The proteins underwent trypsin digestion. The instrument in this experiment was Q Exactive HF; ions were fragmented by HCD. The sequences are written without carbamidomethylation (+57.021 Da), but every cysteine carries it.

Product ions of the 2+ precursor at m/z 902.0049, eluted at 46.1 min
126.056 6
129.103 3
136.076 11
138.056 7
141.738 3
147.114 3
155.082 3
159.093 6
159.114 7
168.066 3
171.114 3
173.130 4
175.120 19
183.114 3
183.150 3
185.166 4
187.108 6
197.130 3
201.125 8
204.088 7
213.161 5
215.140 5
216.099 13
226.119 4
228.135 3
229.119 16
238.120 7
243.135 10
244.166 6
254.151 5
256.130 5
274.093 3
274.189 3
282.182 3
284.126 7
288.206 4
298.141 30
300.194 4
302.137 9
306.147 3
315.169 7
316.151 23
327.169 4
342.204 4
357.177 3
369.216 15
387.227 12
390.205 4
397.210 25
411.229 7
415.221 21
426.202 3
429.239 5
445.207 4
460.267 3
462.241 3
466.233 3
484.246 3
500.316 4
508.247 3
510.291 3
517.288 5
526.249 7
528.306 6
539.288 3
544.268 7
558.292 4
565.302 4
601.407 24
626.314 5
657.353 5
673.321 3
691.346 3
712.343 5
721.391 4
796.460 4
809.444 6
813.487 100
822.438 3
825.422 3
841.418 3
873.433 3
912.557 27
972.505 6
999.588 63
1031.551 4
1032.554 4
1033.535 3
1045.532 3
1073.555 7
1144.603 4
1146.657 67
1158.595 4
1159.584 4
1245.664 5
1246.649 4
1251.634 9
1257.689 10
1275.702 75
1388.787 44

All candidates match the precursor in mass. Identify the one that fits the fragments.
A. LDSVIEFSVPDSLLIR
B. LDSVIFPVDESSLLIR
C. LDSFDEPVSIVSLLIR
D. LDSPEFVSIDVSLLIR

A = LDSVIEFSVPDSLLIR. Looking at matched b and y ions, we get 14 for A, 9 for B, 5 for C and 5 for D.

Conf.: confident
Ions assigned: 159.114 = internal SV-CO, 175.120 = y1, 185.166 = internal VI-CO, 187.108 = internal SV, 197.130 = internal VP, 201.125 = a2, 213.161 = internal VI, 215.140 = internal IE-CO, 229.119 = b2, 243.135 = internal IE, 282.182 = internal SVI-H2O, 284.126 = internal DSV-H2O, 288.206 = y2, 298.141 = b3-H2O, 300.194 = internal SVI, 302.137 = internal DSV, 316.151 = b3, 342.204 = internal VIE, 387.227 = a4, 390.205 = internal IEF, 397.210 = b4-H2O, 415.221 = b4, 429.239 = internal SVIE, 510.291 = b5-H2O, 528.306 = b5, 601.407 = y5, 657.353 = b6, 796.460 = y7-NH3, 813.487 = y7, 873.433 = b8-H2O, 912.557 = y8, 972.505 = b9-H2O, 999.588 = y9, 1146.657 = y10, 1257.689 = y11-H2O, 1275.702 = y11, 1388.787 = y12